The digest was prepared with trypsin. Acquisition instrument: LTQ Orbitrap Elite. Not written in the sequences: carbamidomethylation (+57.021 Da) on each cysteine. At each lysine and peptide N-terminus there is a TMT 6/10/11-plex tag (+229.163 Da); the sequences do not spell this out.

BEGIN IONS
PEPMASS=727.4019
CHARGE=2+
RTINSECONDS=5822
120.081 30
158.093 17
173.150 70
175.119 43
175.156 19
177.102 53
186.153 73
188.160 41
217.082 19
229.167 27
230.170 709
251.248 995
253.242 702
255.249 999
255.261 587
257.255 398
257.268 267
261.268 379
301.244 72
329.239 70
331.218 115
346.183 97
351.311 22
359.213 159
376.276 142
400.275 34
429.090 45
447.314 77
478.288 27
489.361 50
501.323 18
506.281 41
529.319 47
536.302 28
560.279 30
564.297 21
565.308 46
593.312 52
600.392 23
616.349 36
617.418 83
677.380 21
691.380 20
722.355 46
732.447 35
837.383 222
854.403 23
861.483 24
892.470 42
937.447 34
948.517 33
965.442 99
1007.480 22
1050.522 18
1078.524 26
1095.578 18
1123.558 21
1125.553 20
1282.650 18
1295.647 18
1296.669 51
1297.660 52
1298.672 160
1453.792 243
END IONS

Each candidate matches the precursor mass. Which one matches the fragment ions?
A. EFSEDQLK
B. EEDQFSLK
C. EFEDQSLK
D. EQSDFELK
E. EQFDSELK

The answer is A. Tally of matched b and y ions: 14 for A, 6 for B, 8 for C, 6 for D and 6 for E.

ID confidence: 0.99
Labelled peaks:
ion	m/z
cleaved tag	230.170
precursor	1453.792
b5	837.383
b1	359.213
y1	376.276
a1	331.218
b6	965.442
y3	617.418
b3	593.312
y2	489.361
b4	722.355
b2	506.281
y4	732.447
a6	937.447
y6	948.517
Imm-F	120.081
a2	478.288
b7	1078.524
y5	861.483
y3-NH3	600.392
y7	1095.578
Likely interfering peptide: GNYLVDVDGNR (2+), giving y1 175.119, y3 346.183, y5 560.279, b3 564.297, b4 677.380, y9 1050.522